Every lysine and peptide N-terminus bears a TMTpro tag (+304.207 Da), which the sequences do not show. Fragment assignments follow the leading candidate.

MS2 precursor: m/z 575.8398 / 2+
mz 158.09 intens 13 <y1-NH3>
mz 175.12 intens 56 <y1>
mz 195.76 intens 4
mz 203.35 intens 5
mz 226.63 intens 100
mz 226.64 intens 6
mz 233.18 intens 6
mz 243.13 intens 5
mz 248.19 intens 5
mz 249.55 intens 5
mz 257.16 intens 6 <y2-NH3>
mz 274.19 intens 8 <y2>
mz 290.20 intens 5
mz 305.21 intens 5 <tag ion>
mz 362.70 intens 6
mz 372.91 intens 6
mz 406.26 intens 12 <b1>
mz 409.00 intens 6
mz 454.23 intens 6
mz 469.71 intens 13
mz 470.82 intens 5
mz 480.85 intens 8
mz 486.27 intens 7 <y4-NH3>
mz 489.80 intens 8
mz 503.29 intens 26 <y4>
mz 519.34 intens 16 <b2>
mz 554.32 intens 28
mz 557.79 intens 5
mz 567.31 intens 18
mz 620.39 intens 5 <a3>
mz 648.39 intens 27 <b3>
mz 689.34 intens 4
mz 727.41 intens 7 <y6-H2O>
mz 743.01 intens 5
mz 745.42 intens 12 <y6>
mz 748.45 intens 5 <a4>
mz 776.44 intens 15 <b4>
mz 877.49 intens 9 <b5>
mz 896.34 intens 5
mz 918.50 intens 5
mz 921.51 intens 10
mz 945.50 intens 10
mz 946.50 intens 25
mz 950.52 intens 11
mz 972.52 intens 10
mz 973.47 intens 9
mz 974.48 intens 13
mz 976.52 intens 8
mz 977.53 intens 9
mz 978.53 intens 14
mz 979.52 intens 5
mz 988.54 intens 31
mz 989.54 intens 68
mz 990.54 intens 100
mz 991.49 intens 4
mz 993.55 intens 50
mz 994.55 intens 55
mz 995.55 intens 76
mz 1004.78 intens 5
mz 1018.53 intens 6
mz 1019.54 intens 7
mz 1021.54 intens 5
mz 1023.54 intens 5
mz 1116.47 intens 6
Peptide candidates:
#1 TLEQTVR, probability 99%
Modifications: only the fixed ones
Elemental formula: C43[13C]7H88N12[15N]2O16
Intensity explained: 22%
Backbone bonds with an ion: 6 of 6
Neutral mass: 1149.665 Da
Residues the ladder does not order: none

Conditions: The sample comes from Mus musculus. Recorded for this sample: material: tibialis anterior muscle; fraction: 54. Protein digestion was performed with trypsin. How were the spectra acquired? On Orbitrap Exploris 480, using HCD.